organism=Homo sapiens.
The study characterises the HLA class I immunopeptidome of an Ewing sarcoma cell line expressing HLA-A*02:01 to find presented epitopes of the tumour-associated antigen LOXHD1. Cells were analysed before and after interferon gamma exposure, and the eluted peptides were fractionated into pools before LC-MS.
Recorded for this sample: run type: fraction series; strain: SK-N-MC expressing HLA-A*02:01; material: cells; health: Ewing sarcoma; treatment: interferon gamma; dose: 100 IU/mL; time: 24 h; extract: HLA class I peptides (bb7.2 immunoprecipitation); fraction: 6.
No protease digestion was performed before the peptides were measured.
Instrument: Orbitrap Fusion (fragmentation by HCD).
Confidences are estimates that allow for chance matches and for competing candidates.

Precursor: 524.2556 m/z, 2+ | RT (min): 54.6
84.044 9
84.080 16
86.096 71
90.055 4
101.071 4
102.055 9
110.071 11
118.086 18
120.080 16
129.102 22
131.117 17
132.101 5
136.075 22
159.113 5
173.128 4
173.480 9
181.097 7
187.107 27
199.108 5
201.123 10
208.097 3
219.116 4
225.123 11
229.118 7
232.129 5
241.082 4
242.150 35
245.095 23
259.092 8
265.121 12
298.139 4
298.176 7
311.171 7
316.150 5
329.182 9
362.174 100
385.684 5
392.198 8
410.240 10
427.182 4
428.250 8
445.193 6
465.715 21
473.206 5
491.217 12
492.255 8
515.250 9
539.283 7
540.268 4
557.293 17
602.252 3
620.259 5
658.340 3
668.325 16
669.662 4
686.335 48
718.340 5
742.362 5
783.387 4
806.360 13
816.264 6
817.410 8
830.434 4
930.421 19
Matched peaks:
362.174  y3
86.096  L/I immonium
686.335  b6
242.150  b2
187.107  internal SV
245.095  internal PM[Oxidation]
930.421  b8
118.086  y1
557.293  b5
668.325  b6-H2O
806.360  y7
265.121  y2
491.217  y4
225.123  b2-NH3
201.123  y2-CH4SO
410.240  b4-H2O
102.055  E immonium
329.182  b3
515.250  prec-H2O(2+)
84.044  E-H2O immonium
492.255  prec-CH4SO(2+)
259.092  internal EE
428.250  b4
298.176  y3-CH4SO
539.283  b5-H2O
311.171  b3-H2O
229.118  internal VE
445.193  internal SVEE
316.150  internal SVE
742.362  y7-CH4SO
620.259  y5
159.113  internal SV-CO
473.206  y4-H2O
101.071  Q immonium
540.268  b5-NH3
783.387  b7
298.139  internal SVE-H2O
241.082  internal EE-H2O
658.340  a6
602.252  y5-H2O
Putative peptide: LQSVEEPM[Oxidation]V
Probability: 99%
Modified residues: oxidation on M8
Formula: C44H74N10O17S
Monoisotopic mass: 1046.4954 Da
Share of listed intensity explained: 73%
Taxon: Homo sapiens